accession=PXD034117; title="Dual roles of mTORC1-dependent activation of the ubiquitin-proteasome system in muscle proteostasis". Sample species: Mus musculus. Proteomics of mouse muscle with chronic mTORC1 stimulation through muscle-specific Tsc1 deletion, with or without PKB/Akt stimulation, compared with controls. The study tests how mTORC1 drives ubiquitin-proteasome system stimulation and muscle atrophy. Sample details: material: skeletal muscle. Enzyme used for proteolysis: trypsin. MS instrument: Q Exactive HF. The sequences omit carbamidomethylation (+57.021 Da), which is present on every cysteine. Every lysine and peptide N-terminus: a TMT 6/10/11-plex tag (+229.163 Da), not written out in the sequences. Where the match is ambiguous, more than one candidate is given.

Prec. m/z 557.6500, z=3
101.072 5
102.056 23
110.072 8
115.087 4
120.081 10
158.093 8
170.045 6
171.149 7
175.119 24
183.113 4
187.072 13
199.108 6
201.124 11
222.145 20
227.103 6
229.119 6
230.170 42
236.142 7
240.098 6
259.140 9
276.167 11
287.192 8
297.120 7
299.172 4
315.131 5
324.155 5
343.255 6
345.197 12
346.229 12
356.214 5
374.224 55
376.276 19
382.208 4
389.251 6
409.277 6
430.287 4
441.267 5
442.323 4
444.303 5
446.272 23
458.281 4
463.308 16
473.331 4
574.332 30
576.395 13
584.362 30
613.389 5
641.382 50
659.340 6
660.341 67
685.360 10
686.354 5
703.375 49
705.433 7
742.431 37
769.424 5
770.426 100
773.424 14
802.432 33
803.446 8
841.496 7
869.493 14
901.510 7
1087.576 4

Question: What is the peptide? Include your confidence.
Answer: GSPLGEVVEQGLTR - 99%

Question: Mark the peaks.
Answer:
ion	m/z
b6	770.426
b2	374.224
b5	641.382
y6	703.375
whole tag	230.170
a6	742.431
b4	584.362
y5	574.332
y1	175.119
y4	446.272
E immonium	102.056
b7	869.493
internal GE	187.072
a2	346.229
y2	276.167
internal EV-CO	201.124
y6-H2O	685.360
y2-NH3	259.140
b1	287.192
y1-NH3	158.093
a7	841.496
y8	901.510
internal EQG-H2O	297.120
y3	389.251
internal EV	229.119
Q immonium	101.072
b2-H2O	356.214
a5	613.389
internal EQG	315.131
y6-NH3	686.354
y10	1087.576
internal QGL	299.172

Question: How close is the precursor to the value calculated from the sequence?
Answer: Calc. m/z 557.6473, error +4.8 ppm.

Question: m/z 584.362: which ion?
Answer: Peak m/z 584.362 -> b4: the first 4 residues (GSPL), charge 1+.